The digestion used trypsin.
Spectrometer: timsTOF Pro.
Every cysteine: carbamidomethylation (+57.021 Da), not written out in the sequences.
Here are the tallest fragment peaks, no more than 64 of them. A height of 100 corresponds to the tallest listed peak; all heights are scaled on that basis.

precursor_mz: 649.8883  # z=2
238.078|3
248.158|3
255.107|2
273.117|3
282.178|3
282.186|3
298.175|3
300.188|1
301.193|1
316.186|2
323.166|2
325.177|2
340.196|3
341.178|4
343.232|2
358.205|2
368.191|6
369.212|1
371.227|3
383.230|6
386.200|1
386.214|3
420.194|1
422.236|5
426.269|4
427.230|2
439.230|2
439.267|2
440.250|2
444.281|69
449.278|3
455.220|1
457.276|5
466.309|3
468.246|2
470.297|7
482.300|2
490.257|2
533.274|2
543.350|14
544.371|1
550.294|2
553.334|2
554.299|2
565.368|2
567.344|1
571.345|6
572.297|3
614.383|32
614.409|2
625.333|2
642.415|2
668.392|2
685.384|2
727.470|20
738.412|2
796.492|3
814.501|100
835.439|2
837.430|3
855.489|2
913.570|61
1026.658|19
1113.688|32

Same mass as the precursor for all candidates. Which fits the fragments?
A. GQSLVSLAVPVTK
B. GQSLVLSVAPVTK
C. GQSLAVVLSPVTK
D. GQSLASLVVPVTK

A, GQSLVSLAVPVTK. Looking at matched b and y ions, we get 14 for A, 11 for B, 8 for C and 10 for D.

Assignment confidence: 0.99
What each peak is: 248.158 [y2] | 255.107 [b3-H2O] | 273.117 [b3] | 298.175 [int. PVT] | 358.205 [a4] | 368.191 [b4-H2O] | 371.227 [int. VSLA] | 386.200 [b4] | 426.269 [y4-H2O] | 444.281 [y4] | 468.246 [b5-NH3] | 543.350 [y5] | 554.299 [b6-H2O] | 572.297 [b6] | 614.383 [y6] | 685.384 [b7] | 727.470 [y7] | 738.412 [b8-H2O] | 796.492 [y8-H2O] | 814.501 [y8] | 855.489 [b9] | 913.570 [y9] | 1026.658 [y10] | 1113.688 [y11]